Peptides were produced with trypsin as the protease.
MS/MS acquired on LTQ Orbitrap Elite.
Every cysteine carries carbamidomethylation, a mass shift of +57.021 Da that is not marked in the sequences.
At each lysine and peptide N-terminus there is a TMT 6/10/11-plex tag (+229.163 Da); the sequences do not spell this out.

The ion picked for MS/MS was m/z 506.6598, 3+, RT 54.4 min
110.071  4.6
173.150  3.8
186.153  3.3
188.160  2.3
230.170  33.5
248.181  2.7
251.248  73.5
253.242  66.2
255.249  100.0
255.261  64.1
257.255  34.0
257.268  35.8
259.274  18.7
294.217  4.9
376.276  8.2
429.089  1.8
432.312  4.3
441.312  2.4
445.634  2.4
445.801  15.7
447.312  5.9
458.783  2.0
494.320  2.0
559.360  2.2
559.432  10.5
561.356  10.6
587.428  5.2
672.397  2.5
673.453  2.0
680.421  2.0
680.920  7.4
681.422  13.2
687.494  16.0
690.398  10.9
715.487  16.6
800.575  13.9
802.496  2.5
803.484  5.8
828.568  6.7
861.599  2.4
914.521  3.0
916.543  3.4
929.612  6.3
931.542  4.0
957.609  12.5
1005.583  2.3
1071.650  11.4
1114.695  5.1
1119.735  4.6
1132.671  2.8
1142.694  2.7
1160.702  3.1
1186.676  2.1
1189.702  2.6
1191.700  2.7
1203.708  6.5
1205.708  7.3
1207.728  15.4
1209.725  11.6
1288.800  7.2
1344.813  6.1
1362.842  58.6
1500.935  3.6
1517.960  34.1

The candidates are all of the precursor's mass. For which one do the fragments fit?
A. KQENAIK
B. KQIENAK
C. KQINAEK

Option: B; peptide: KQIENAK. Matched b and y ions by option: 7 for A, 13 for B and 9 for C.

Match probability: 99%
Fragment matches:
- prec, 1517.960
- cleaved tag, 230.170
- b2, 715.487
- a2, 687.494
- a3, 800.575
- b4, 957.609
- b5, 1071.650
- y4, 690.398
- y3, 561.356
- a1, 559.432
- y1, 376.276
- b3, 828.568
- a4, 929.612
- y2, 447.312
- y5, 803.484
- b1, 587.428
- a6, 1114.695
- b1++, 294.217
- y6, 931.542
- y6-NH3, 914.521
- b6, 1142.694